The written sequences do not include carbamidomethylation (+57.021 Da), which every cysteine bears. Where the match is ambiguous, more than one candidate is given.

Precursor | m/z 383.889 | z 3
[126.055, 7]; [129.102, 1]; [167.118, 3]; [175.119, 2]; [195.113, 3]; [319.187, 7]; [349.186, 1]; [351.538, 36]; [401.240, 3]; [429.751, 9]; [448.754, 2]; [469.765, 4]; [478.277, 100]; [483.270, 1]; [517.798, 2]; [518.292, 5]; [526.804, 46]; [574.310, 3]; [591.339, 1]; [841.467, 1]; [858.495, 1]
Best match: PPPGPLPRYR
P(correct): 0.99
Other possibilities: none
Theoretical neutral mass: 1148.6455 Da
Bonds covered: 6 of 9
Neutral mass: 1148.645 Da
Residues whose order the peaks leave open: P5-L6, P7-Y9
Explained peaks: {"167.118": "a2", "175.119": "y1", "195.113": "b2", "319.187": "y8+++", "349.186": "b4", "351.538": "y9+++", "401.240": "y6++", "429.751": "y7++", "469.765": "y8-NH3++", "478.277": "y8++", "518.292": "y9-NH3++", "526.804": "y9++", "574.310": "y4-NH3", "591.339": "y4", "841.467": "y7-NH3", "858.495": "y7"}

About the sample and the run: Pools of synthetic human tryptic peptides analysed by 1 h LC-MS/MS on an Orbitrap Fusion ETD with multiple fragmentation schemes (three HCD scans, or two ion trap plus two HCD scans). The sample: run type: standard. Fragmentation | HCD. Source: synthetic peptides.